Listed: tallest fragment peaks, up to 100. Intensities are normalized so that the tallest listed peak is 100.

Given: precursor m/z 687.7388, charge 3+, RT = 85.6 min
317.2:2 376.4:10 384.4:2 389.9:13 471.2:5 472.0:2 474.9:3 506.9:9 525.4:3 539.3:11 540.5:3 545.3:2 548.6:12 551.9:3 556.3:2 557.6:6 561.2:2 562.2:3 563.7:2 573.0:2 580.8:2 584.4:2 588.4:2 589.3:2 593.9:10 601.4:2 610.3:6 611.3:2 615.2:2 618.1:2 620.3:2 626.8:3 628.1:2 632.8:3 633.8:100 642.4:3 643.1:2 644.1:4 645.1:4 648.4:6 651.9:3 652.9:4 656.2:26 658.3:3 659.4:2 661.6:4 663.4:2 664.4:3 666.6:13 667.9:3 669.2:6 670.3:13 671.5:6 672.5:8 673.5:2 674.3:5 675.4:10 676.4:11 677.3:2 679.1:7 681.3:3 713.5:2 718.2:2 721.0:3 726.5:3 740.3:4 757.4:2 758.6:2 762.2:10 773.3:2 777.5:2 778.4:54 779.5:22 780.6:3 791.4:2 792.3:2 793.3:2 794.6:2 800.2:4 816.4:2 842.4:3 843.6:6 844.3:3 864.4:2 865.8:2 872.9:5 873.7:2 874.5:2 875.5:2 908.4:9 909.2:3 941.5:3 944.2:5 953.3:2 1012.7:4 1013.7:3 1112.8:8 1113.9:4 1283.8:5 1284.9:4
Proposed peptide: [+229.1629]-EGVVVEVATK[+42.0106]PAAYK[+229.1629], 99%
PTMs: a TMT 6/10/11-plex tag on the N-terminus, acetylation on K10 and a TMT 6/10/11-plex tag on K15
Elemental formula: C89[13C]8H159N19[15N]2O27
Monoisotopic mass: 2060.1923 Da
Precursor error: +1.1 ppm
Bonds covered: 8 of 14
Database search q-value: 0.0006
Measured neutral mass: 2060.195 Da
Peak assignments:
  376.4 y1
  389.9 y5++
  506.9 b8++
  525.4 y7++
  539.3 y2
  540.5 y2 iso1
  548.6 b9-H2O++
  633.8 b10-H2O++ or b10-NH3++
  642.4 b10++
  681.3 y4
  726.5 b12++
  762.2 b13++
  778.4 y5
  779.5 y5 iso1
  842.4 b6
  941.5 b7
  1012.7 b8
  1013.7 b8 iso1
  1283.8 b10
  1284.9 b10 iso1

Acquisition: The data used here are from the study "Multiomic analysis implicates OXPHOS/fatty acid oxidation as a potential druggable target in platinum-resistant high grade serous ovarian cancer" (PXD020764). Sampled organism(s): Homo sapiens. Conditions of this sample: material: cells; health: high grade serous ovarian cancer; extract: acetyl-lysine peptide enrichment (acetylome); multiplexed conditions: cell line pairs (platinum-sensitive and resistant), carboplatin 8 h, 24 h or vehicle, plus bridge channel. The protease used was trypsin. Peptides were fragmented with CID and the spectra were recorded on Orbitrap Fusion. Expect fragment mass errors of up to 0.5 m/z.